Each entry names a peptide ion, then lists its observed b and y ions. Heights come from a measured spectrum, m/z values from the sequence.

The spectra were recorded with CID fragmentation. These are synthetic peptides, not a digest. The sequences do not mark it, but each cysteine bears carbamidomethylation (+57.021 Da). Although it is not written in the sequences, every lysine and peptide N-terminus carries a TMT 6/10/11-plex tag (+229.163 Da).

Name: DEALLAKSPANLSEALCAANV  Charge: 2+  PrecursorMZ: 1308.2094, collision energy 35
474.240:0.060 <b2>
534.234:0.020 <y5>
545.277:0.070 <b3>
647.318:0.010 <y6>
658.361:0.140 <b4>
727.935:0.030 <b10++>
771.445:0.200 <b5>
784.956:0.110 <b11++>
841.498:0.120 <b12++>
842.482:0.140 <b6>
885.014:0.100 <b13++>
922.991:0.040 <y16++>
949.535:0.350 <b14++>
979.533:0.050 <y17++>
985.054:0.670 <b15++>
1041.596:0.580 <b16++>
1121.611:0.490 <b17++>
1136.114:0.010 <y20++>
1157.130:0.550 <b18++>
1161.557:0.030 <y11>
1192.648:0.690 <b19++>
1199.740:0.390 <b7>
1249.670:1.000 <b20++>
1286.772:0.260 <b8>
1329.647:0.020 <y13>
1416.679:0.040 <y14>
1454.862:0.070 <b10>
1568.905:0.080 <b11>
1681.989:0.130 <b12>
1769.021:0.050 <b13>
1773.937:0.060 <y15>
1844.974:0.070 <y16>
1898.063:0.060 <b14>
1958.058:0.030 <y17>
1969.101:0.060 <b15>

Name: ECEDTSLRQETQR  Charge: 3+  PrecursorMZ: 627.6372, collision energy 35
359.213:0.040 <b1>
404.225:0.070 <y3>
465.759:0.010 <y7++>
509.275:0.020 <y8++>
519.243:0.030 <b2>
533.268:0.050 <y4>
559.799:1.000 <y9++>
610.793:0.070 <b8++>
617.313:0.050 <y10++>
648.286:0.050 <b3>
661.326:0.060 <y5>
674.822:0.020 <b9++>
739.343:0.150 <b10++>
761.849:0.080 <y12++>
763.313:0.500 <b4>
789.867:0.060 <b11++>
817.427:0.020 <y6>
853.896:0.150 <b12++>
864.361:0.100 <b5>
951.393:0.030 <b6>

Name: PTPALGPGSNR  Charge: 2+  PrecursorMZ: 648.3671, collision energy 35
327.223:0.078 <b1>
376.194:0.118 <y3>
386.209:0.020 <y8++>
428.271:0.451 <b2>
433.215:0.059 <y4>
434.735:0.039 <y9++>
485.259:0.039 <y10++>
525.323:0.020 <b3>
530.268:0.157 <y5>
587.290:0.294 <y6>
596.361:0.333 <b4>
700.374:0.118 <y7>
709.445:0.529 <b5>
766.466:0.471 <b6>
771.411:0.098 <y8>
863.519:0.039 <b7>
868.464:1.000 <y9>
920.540:0.098 <b8>
969.511:0.118 <y10>
1007.572:0.078 <b9>
1121.615:0.274 <b10>

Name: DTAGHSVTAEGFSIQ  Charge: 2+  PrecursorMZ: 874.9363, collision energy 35
345.197:0.062 <b1>
446.245:0.021 <b2>
449.235:0.042 <b7++>
494.261:0.021 <y4>
499.759:0.083 <b8++>
517.282:0.083 <b3>
535.277:0.104 <b9++>
551.282:0.042 <y5>
574.303:0.083 <b4>
599.799:0.542 <b10++>
616.799:0.021 <y12++>
628.309:1.000 <b11++>
680.325:0.083 <y6>
701.844:0.708 <b12++>
702.841:0.250 <y14++>
711.362:0.271 <b5>
745.360:0.792 <b13++>
751.362:0.062 <y7>
798.394:0.188 <b6>
801.902:0.146 <b14++>
852.410:0.146 <y8>
897.463:0.333 <b7>
998.510:0.188 <b8>
1038.510:0.021 <y10>
1069.548:0.271 <b9>
1175.569:0.021 <y11>
1198.590:0.458 <b10>
1232.591:0.021 <y12>
1255.612:0.083 <b11>
1402.680:0.104 <b12>
1404.675:0.042 <y14>
1489.712:0.021 <b13>

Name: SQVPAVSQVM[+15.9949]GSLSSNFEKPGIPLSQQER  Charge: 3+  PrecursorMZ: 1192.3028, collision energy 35
445.261:0.231 <b2>
544.329:0.385 <b3>
712.419:0.077 <b5>
741.435:0.308 <y11++>
811.488:0.231 <b6>
857.448:0.769 <y7>
879.491:0.077 <y13++>
1023.544:0.154 <y16++>
1027.553:0.154 <y9>
1124.606:1.000 <y10>
1125.646:0.615 <b9>
1152.113:0.154 <y19++>
1226.151:0.385 <b19++>
1303.188:0.077 <b21++>
1359.730:0.539 <b22++>
1382.710:0.154 <y23++>
1432.245:0.077 <y24++>
1464.799:0.077 <b24++>
1481.864:0.077 <y11>
1508.315:0.077 <b25++>
1516.290:1.000 <y26++>
1565.824:0.077 <y27++>
1700.895:0.154 <b28++>

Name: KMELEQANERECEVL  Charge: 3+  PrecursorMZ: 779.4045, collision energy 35
294.218:0.043 <b1++>
359.738:0.043 <b2++>
424.259:0.435 <b3++>
467.719:0.043 <y7++>
480.801:0.304 <b4++>
545.323:0.652 <b5++>
587.428:0.087 <b1>
609.352:0.696 <b6++>
644.870:0.391 <b7++>
701.892:0.087 <b8++>
766.413:0.261 <b9++>
805.387:0.174 <y6>
847.511:0.043 <b3>
908.985:0.130 <b11++>
934.430:0.087 <y7>
960.595:0.130 <b4>
989.000:0.043 <b12++>
1048.473:0.174 <y8>
1053.522:1.000 <b13++>
1089.638:0.391 <b5>
1103.056:0.348 <b14++>
1119.510:0.174 <y9>
1247.568:0.087 <y10>
1376.611:0.043 <y11>
1489.695:0.043 <y12>

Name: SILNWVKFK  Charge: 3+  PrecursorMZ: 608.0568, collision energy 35
188.642:0.025 <y1++>
317.202:0.275 <b1>
376.276:0.700 <y1>
430.286:0.350 <b2>
440.805:0.450 <y3++>
490.339:0.575 <y4++>
523.344:0.775 <y2>
543.370:0.400 <b3>
583.379:0.550 <y5++>
640.400:0.625 <y6++>
650.413:1.000 <b7++>
657.413:0.550 <b4>
696.942:0.800 <y7++>
723.947:0.400 <b8++>
753.484:0.600 <y8++>
843.493:0.325 <b5>
880.602:0.375 <y3>
942.561:0.250 <b6>
979.670:0.100 <y4>
1165.750:0.025 <y5>
1279.793:0.025 <y6>

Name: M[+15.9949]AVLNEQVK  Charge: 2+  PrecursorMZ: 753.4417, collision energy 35
376.276:0.930 <y1>
377.206:0.450 <b1>
448.243:0.260 <b2>
475.344:0.420 <y2>
480.290:0.010 <y6++>
547.311:0.740 <b3>
603.403:0.710 <y3>
660.395:0.460 <b4>
732.445:0.270 <y4>
774.438:0.180 <b5>
846.488:0.650 <y5>
903.481:0.380 <b6>
959.572:1.000 <y6>
1031.539:0.160 <b7>
1058.641:0.300 <y7>
1129.678:0.610 <y8>
1130.608:0.940 <b8>